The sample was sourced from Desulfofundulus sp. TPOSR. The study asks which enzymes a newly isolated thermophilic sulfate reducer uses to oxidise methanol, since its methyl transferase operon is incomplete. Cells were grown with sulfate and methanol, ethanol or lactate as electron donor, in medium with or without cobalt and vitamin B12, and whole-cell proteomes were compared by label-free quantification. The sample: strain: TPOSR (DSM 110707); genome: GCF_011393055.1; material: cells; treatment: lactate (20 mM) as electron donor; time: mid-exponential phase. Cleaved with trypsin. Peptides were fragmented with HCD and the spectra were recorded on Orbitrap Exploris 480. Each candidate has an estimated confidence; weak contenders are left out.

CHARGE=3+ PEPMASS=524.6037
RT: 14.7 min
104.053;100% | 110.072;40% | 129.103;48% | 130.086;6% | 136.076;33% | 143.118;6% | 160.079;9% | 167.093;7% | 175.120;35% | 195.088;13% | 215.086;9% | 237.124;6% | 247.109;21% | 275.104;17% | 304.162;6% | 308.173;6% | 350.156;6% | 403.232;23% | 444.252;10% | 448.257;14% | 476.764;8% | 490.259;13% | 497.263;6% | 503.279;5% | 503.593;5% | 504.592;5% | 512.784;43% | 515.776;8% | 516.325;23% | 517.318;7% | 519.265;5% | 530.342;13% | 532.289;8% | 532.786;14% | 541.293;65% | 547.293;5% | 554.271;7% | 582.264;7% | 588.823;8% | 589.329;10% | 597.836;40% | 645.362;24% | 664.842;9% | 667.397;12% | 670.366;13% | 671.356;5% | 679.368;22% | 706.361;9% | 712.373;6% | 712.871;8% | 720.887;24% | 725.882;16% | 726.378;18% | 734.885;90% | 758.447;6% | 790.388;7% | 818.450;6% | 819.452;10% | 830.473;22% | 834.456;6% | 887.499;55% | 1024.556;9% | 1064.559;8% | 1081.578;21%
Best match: MT(-h2o)YIGHGGKEIVER
Chance of being right: 0.90
Not ruled out: none close
Molecular formula: C69H110N20O20S; Calculated monoisotopic mass: 1570.7926 Da; Bonds covered: 11 of 13; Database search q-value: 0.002; Protein: sulfate adenylyltransferase (SAMN02745219_03055, A0A1M6L4S9)
Interpreted peaks: 104.053 M immonium, 110.072 H immonium, 136.076 Y immonium, 167.093 internal GH-CO, 175.120 y1, 195.088 internal GH, 215.086 b2, 247.109 internal T(-h2o)Y, 304.162 y2, 308.173 internal IGH, 350.156 a3, 403.232 y3, 444.252 y8²⁺, 512.784 y9²⁺, 532.289 y10-H2O²⁺, 532.786 y10-NH3²⁺, 541.293 y10²⁺, 597.836 y11²⁺, 645.362 y5, 670.366 y12-H2O²⁺, 679.368 y12²⁺, 712.373 y13-NH3²⁺, 712.871 y13-NH3²⁺+i, 720.887 y13²⁺, 830.473 y7, 887.499 y8, 1024.556 y9, 1064.559 y10-NH3, 1081.578 y10